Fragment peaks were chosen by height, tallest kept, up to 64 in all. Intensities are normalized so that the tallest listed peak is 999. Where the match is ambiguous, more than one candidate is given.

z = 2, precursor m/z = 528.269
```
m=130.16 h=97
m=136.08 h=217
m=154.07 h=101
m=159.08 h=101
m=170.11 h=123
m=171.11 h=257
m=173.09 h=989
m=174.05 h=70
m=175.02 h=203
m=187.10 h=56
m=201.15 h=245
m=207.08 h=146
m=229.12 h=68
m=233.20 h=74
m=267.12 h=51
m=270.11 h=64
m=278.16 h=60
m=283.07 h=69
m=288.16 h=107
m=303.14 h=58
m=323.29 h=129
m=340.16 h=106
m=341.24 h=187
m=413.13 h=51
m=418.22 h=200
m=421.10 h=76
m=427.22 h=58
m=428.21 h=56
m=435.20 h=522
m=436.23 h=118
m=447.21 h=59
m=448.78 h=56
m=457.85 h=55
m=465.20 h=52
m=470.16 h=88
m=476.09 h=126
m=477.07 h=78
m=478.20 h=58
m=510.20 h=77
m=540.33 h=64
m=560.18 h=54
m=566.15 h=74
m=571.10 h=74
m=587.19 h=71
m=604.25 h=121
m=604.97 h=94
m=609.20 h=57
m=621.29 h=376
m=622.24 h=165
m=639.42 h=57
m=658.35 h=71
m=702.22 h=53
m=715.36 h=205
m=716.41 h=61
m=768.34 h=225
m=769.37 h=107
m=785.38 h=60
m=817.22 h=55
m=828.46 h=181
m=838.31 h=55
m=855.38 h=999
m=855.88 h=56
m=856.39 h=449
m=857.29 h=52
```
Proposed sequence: SISFWPYR (confidence 0.99)
Calculated mass: 1054.5236 Da; Bonds covered: 4 of 7; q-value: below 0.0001; Protein: L-lysine 2,3-aminomutase (Tery_4391, Q10WJ5); Residues: 230-237; Precursor neutral mass: 1054.523 Da; Stretches of unproven order: S1-I2, W5-Y7
What each peak is: 136.08 imm Y | 159.08 imm W | 173.09 a2 | 175.02 y1 | 201.15 b2 | 270.11 b3-H2O | 288.16 b3 | 418.22 y3-NH3 | 435.20 y3 or b4 | 604.25 y4-NH3 | 621.29 y4 | 622.24 y4 iso1 | 768.34 y5 | 769.37 y5 iso1 | 838.31 y6-NH3 | 855.38 y6

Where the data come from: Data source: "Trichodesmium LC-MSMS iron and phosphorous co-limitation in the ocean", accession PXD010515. organism=Trichodesmium erythraeum IMS101. Experimental condition: strain: IMS101. The sample was digested using trypsin. Acquisition instrument: Orbitrap Fusion. The fragment scans are low resolution (about ±0.5 m/z).